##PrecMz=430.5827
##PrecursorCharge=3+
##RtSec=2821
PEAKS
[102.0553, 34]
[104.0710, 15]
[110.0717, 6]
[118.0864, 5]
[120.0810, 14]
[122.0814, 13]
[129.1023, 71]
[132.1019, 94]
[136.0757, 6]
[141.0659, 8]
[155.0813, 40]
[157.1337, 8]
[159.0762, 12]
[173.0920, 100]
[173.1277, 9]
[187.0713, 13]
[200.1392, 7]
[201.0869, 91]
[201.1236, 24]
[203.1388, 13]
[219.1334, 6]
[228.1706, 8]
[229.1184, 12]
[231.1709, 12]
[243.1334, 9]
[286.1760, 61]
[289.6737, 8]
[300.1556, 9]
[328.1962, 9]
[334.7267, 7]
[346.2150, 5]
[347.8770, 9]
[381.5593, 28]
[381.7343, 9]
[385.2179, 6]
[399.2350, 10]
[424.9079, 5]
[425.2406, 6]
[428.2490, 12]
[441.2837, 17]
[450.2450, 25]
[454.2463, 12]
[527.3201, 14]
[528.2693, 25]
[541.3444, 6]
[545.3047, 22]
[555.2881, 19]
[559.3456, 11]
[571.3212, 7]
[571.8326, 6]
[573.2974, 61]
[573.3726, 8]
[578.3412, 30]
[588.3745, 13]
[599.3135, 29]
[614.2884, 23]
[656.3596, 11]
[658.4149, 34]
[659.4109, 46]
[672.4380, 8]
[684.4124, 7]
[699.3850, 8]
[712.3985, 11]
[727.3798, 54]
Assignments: {"y3 +QRF": 450.2450, "y4 +K": 578.3412, "y4^2+": 289.6737, "y5^2+ +L": 346.2150, "y6^2+ +A": 381.7343, "b3 +REL": 399.2350, "b5 +EA": 599.3135, "b6 +L": 712.3985, "a5": 571.3212, "prec-17^3+": 424.9079, "immonium E": 102.0553, "immonium F": 120.0810, "prec-17^3+ 13C": 425.2406}
Call: RELEALKQRF, high, 90%
PTMs: none | Monoisotopic mass: 1288.7252 Da | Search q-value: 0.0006 | Protein: Claspin (CLSPN, Q9HAW4) | Protein positions: 526-535 | Measured neutral mass: 1288.726 Da | Order not shown by the fragments: R1-L3, Q8-F10

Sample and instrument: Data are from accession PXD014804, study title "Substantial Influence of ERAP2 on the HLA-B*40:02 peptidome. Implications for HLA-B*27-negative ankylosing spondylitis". The sample derives from Homo sapiens. Prep note: protease digestion skipped. MS2 spectra: HCD, acquired on Q Exactive.